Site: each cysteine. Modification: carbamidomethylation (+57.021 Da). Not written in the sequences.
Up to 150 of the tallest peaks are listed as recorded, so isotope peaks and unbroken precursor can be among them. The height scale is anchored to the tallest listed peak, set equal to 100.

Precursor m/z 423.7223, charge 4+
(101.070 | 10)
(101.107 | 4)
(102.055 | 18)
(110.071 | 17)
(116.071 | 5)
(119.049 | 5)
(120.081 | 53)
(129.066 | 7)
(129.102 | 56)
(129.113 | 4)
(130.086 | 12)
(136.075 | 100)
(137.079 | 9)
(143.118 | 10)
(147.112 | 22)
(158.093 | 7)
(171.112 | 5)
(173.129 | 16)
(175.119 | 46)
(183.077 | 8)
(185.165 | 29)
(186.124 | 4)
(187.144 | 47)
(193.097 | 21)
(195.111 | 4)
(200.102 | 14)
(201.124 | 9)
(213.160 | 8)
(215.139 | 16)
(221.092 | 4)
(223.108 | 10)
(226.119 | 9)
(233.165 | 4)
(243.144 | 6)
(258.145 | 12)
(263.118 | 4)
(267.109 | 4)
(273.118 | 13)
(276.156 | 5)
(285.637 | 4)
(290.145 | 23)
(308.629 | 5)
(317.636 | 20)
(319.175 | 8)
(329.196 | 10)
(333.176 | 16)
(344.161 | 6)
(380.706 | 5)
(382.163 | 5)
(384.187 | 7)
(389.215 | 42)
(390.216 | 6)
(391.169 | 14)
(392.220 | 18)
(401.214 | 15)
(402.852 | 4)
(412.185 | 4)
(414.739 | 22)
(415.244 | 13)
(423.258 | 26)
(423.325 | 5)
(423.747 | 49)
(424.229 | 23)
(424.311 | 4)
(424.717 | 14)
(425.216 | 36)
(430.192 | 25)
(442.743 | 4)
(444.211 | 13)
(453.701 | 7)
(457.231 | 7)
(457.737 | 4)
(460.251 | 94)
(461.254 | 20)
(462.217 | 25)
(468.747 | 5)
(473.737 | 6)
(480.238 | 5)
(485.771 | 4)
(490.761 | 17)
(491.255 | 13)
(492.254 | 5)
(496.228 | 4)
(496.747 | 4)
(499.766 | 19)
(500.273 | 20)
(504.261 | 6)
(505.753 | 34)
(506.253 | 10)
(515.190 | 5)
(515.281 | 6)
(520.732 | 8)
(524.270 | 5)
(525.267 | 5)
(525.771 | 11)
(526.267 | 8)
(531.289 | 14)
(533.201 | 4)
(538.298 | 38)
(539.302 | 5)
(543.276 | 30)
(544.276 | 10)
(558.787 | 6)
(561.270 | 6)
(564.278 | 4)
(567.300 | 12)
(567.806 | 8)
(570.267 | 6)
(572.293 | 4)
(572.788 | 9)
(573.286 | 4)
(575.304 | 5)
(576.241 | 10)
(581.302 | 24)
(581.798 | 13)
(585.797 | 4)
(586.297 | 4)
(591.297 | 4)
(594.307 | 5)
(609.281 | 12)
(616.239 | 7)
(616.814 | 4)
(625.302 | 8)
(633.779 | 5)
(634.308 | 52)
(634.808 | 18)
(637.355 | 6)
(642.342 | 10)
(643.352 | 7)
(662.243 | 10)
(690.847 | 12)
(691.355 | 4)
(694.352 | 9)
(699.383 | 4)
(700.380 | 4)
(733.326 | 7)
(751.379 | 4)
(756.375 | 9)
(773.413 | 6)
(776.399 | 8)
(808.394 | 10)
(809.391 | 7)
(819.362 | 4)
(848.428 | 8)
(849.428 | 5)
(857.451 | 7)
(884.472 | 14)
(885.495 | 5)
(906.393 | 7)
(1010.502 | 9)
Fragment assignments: [(101.11, "a1"), (102.06, "imm E"), (129.11, "imm R"), (136.08, "imm Y"), (137.08, "imm Y isotope"), (158.09, "y1-NH3"), (175.12, "y1"), (186.12, "b2"), (195.11, "y3 2+"), (273.12, "y2-NH3"), (290.15, "y2"), (389.22, "y3"), (390.22, "y3 isotope"), (412.19, "b4-H2O"), (430.19, "b4"), (442.74, "b8 2+"), (457.23, "int(EDIV)"), (460.25, "y4"), (461.25, "y4 isotope"), (468.75, "y8 2+"), (490.76, "b9-H2O 2+"), (491.26, "b9-NH3 2+"), (499.77, "b9 2+"), (515.28, "a5"), (525.77, "y9 2+"), (531.29, "y5"), (543.28, "b5"), (544.28, "b5 isotope"), (572.29, "b10-H2O 2+"), (572.79, "b10-NH3 2+"), (573.29, "b10-NH3 2+ isotope"), (575.30, "y10 2+"), (581.30, "b10 2+"), (581.80, "b10 2+ isotope"), (616.81, "b11 2+"), (642.34, "b6"), (643.35, "b6 isotope"), (694.35, "y6"), (808.39, "y7"), (809.39, "y7 isotope"), (884.47, "b8")]
Likeliest peptide: KGEDIVNKNYAAVDR
ID confidence: high
Calculated monoisotopic mass: 1690.8638 Da; Precursor mass error: -2.2 ppm; Explained intensity: 35%; Bond coverage: 12 of 14; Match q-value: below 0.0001; Measured neutral mass: 1690.860 Da; Order taken from the database: K1-G2, E3-D4

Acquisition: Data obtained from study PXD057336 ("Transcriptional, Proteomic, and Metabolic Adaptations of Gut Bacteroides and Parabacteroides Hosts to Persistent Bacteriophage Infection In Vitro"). The peptides come from proteins digested with trypsin. Acquired on Orbitrap Exploris 480 with HCD.